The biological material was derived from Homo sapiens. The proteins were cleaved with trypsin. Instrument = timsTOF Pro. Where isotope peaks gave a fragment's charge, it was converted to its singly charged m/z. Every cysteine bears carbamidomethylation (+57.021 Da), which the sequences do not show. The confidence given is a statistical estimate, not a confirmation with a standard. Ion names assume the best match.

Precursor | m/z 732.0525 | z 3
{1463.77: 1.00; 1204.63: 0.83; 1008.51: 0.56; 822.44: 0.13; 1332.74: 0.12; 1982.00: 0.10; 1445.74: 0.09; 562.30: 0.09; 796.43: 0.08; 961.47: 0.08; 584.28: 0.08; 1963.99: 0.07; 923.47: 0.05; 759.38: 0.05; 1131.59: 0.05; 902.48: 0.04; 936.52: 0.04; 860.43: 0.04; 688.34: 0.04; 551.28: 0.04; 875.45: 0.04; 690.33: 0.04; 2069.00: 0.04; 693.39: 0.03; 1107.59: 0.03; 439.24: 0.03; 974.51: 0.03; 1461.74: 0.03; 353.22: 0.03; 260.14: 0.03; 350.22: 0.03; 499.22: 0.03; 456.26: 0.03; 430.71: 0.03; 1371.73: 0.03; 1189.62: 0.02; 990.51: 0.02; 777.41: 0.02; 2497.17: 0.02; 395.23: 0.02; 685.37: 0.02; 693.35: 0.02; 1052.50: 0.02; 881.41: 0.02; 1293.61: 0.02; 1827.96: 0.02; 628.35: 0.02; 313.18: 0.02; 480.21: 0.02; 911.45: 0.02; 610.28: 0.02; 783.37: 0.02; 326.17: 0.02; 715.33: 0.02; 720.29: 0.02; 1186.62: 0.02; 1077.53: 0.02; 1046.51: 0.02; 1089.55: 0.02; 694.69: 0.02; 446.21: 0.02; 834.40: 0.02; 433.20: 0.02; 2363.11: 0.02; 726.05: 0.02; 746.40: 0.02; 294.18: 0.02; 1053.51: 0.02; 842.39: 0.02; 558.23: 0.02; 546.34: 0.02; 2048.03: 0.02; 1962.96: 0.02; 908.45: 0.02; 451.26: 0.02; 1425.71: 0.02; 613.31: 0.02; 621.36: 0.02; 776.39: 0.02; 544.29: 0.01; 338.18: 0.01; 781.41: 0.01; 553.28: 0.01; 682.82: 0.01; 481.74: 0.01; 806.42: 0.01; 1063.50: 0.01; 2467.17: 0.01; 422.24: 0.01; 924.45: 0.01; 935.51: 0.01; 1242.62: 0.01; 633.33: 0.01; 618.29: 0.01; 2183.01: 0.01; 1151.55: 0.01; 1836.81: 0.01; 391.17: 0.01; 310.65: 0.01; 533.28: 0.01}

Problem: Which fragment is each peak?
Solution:
y2 +FK 294.18
y3 +Q 422.24
y4 +E 551.28
y5 +H 688.34
y6 +A 759.38
y7 +T 860.43
y7++ 430.71
y8 +T 961.47
y10 +GL 1131.59
y17 1982.00
b3 +IVH 350.22
b4 +T 451.26
b6 +IE 693.39
b7 +E 822.44
b8 +I 935.51
b18 2048.03
y4-H2O 533.28
y11-NH3 1242.62
y17-H2O 1963.99
b5-H2O 546.34
p-H2O+++ 726.05

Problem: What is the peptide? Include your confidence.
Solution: IVHTIEEIQGLTTAHEQFK [confident]

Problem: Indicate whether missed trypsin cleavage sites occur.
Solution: None.